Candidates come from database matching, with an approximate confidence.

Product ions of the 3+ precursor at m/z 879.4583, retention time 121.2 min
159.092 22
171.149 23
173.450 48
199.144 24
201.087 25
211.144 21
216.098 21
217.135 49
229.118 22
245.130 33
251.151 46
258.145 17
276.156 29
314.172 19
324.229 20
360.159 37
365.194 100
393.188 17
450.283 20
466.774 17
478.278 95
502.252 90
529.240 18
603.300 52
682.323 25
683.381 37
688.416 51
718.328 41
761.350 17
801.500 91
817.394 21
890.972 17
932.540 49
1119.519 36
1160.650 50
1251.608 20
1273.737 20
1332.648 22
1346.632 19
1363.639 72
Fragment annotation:
m/z 276.156: y2 +EK
m/z 502.252: y4 +PE
m/z 603.300: y5 +T
m/z 718.328: y6 +D
m/z 817.394: y7 +V
m/z 1119.519: y10 +SNT
m/z 1363.639: y12 +PF
m/z 682.323: y12(2+)
m/z 251.151: b2 +IH
m/z 365.194: b3 +N
m/z 478.278: b4 +I
m/z 688.416: b6 +PL
m/z 801.500: b7 +I
m/z 932.540: b8 +M
m/z 466.774: b8(2+)
m/z 1160.650: b10 +ID
m/z 1273.737: b11 +I
m/z 258.145: y2-18
m/z 450.283: a4
m/z 211.144: int. IP
m/z 216.098: int. NT
m/z 229.118: int. ID
m/z 245.130: int. IM
m/z 324.229: int. IPL
m/z 360.159: int. MID
m/z 683.381: int. PLIMID
Peptide matches:
1) IHNIPLIMIDIPFSNTVDTPEEK (very high)
Modifications: none
Chemical formula: C119H190N28O37S
Matched intensity: 77%
Bond coverage: 14 of 22
Organism: Fusobacterium nucleatum
Measured neutral mass: 2635.353 Da

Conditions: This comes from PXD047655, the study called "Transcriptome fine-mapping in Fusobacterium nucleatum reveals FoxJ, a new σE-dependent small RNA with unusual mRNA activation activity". Sample source (organism): Fusobacterium nucleatum subsp. nucleatum ATCC 23726. Sample details: strain: ATCC 23726; material: cells; genome: NZ_CP028109.1. Peptides were generated by digestion with trypsin. Data were collected with HCD fragmentation on Orbitrap Fusion.